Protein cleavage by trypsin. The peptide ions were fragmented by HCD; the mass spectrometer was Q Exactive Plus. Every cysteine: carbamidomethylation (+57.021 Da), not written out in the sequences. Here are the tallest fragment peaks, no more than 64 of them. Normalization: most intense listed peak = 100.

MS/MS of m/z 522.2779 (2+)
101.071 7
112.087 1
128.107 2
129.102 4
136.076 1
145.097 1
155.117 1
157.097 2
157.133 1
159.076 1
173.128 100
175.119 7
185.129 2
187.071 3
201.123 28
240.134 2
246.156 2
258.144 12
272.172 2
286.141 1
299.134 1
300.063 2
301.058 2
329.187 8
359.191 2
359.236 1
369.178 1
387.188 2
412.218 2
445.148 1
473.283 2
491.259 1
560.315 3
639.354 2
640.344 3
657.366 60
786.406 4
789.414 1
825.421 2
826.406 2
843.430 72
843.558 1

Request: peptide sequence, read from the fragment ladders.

With a charge of 2+, the precursor at m/z 522.2779 amounts to 1042.541 Da as a neutral molecule.

y series | from C-terminus | start H2O + H+ (19.018):
y1 175.119: +156.101 = R
y2 246.156: +71.037 = A
y3 359.236: +113.080 = L/I
y4 473.283: +114.047 = N
y5 560.315: +87.032 = S
y6 657.366: +97.051 = P
y7 786.406: +129.040 = E
y8 843.430: +57.024 = G
Step from the final y ion to the whole peptide (MH+): 200.12 = possibly L/I + S, or T + V

The b ladder begins at 1.007 (a proton) and is read from the N-terminus:
b2 201.123: +200.116 = possibly L/I + S, or T + V
b3 258.144: +57.021 = G
b4 387.188: +129.044 = E

So far the sequence reads {200.116}GEPSNLAR, with masses in place of the unread parts. Mass does not tell L from I, so L stands for either.

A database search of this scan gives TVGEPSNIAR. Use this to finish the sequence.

200.116 = TV (calculated 200.116)
The peptide's calculated mass is 1042.541 Da.

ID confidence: firm, 99%
Ion assignments: 112.09 immonium R-NH3; 129.10 VG-CO internal; 157.10 VG internal; 157.13 IA-CO internal; 159.08 GE-CO internal; 173.13 a_2; 175.12 y_1; 185.13 IA internal; 187.07 GE internal; 201.12 b_2; 240.13 b_3-H2O; 246.16 y_2; 258.14 b_3; 286.14 VGE internal; 299.13 PSN internal; 329.19 y_6(2+); 359.19 a_4; 359.24 y_3; 369.18 b_4-H2O; 387.19 b_4; 412.22 PSNI internal; 473.28 y_4; 560.32 y_5; 639.35 y_6-H2O; 640.34 y_6-NH3; 657.37 y_6; 786.41 y_7; 825.42 y_8-H2O; 826.41 y_8-NH3; 843.43 y_8